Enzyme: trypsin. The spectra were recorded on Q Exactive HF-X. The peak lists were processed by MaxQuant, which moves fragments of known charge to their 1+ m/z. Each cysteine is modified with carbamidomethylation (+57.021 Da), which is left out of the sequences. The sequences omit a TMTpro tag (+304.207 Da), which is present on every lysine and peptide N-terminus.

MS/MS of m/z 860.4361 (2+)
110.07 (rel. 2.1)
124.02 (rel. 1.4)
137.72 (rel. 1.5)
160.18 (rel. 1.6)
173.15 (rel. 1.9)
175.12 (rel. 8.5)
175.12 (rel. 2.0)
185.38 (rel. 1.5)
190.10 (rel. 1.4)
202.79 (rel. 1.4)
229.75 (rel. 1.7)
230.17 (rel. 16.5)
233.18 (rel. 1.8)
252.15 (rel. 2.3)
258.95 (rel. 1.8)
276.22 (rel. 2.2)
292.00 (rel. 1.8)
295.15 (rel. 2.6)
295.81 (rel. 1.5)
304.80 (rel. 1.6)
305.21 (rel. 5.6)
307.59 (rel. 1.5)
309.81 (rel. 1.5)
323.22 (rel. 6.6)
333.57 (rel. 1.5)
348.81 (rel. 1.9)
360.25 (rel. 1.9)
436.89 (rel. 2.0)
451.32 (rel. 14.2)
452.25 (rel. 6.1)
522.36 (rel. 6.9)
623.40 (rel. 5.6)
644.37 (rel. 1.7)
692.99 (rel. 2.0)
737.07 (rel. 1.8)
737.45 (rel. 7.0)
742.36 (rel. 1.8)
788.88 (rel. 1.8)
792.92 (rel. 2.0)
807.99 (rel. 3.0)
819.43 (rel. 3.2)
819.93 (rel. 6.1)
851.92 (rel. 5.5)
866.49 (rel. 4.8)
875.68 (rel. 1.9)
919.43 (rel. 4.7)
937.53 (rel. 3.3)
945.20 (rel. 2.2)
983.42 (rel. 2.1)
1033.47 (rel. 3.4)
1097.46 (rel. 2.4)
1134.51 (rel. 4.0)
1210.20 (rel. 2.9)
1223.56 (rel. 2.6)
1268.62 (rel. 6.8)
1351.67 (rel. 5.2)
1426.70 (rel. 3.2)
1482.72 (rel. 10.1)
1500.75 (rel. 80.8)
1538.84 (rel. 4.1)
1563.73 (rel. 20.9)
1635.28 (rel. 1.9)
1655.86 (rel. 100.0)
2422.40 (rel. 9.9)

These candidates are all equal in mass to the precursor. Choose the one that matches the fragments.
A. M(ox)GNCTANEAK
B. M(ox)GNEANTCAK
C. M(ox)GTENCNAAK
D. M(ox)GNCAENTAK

Choice D, M(ox)GNCAENTAK.

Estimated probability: 0.99
Explained peaks: 305.21 -> intact tag, 451.32 -> y1, 452.25 -> b1, 522.36 -> y2, 623.40 -> y3, 737.45 -> y4, 851.92 -> prec-NH3++, 866.49 -> y5, 919.43 -> b6-CH4SO, 937.53 -> y6, 983.42 -> b6, 1033.47 -> b7-CH4SO, 1097.46 -> b7, 1134.51 -> b8-CH4SO, 1268.62 -> y9